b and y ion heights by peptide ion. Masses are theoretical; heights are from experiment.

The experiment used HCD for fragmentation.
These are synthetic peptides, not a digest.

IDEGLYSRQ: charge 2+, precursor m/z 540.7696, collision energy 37
147.076	100	y1
229.118	34	b2
390.210	29	y3
415.182	8	b4
553.273	52	y4
666.357	11	y5
723.378	56	y6
852.421	54	y7
967.448	64	y8

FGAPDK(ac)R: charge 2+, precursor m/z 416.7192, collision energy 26
175.119	3	y1
205.097	88	b2
276.134	20	b3
279.156	71	y4++
314.674	18	y5++
345.224	44	y2
460.251	9	y3
557.304	100	y4
628.341	21	y5
685.363	51	y6

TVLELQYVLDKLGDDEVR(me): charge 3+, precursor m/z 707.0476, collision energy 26
201.123	30	b2
288.203	2	y2
314.207	5	b3
417.246	2	y3
443.250	5	b4
473.254	1	y8++
530.767	2	y9++
532.273	3	y4
556.334	2	b5
587.309	5	y10++
636.843	5	y11++
647.299	2	y5
704.321	9	y6
718.375	13	y12++
782.404	14	y13++
817.405	4	y7
838.946	26	y14++
903.468	31	y15++
945.500	2	y8
946.524	2	b8
960.010	100	y16++
1009.544	1	y17++
1060.527	2	y9
1173.611	2	y10
1174.635	2	b10

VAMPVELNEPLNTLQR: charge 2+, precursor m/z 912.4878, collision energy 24
171.113	5	b2
175.119	3	y1
302.153	5	b3
303.178	2	y2
399.206	4	b4
416.262	3	y3
498.274	3	b5
517.309	5	y4
627.317	6	b6
631.352	4	y5
740.401	5	b7
761.915	100	y13++
827.435	34	y14++
841.489	41	y7
854.444	2	b8
970.532	9	y8
983.487	7	b9
1084.575	28	y9
1197.659	19	y10
1326.701	14	y11
1425.770	4	y12
1522.822	18	y13

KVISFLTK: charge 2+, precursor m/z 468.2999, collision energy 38
147.113	47	y1
228.171	12	b2
248.160	100	y2
341.255	8	b3
361.245	43	y3
428.287	3	b4
508.313	23	y4
575.355	10	b5
595.345	38	y5
688.439	3	b6
708.429	47	y6
789.487	3	b7
807.497	23	y7

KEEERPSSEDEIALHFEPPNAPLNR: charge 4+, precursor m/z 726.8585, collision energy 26
175.119	7	y1
439.746	100	y8++
499.299	21	y4
584.280	29	b15+++
633.302	14	b16+++
646.331	14	y11++
676.317	93	b17+++
708.668	21	b18+++
715.326	7	b12++
750.844	14	b13++
781.432	21	y7
807.386	29	b14++
875.916	14	b15++
878.484	64	y8
883.096	7	y23+++
926.111	29	y24+++
943.448	14	b8
1007.527	14	y9
1013.971	36	b17++
1154.595	7	y10

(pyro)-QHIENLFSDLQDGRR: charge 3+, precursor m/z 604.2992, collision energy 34
175.119	8	y1
194.624	8	y3++
249.098	100	b2
316.167	1	y5++
362.182	17	b3
372.709	27	y6++
388.242	12	y3
430.223	2	y7++
473.739	6	y8++
491.225	7	b4
503.268	1	y4
547.273	16	y9++
603.815	14	y10++
605.268	9	b5
631.327	1	y5
660.836	28	y11++
718.352	6	b6
725.358	51	y12++
744.411	2	y6
781.900	34	y13++
1067.479	1	b9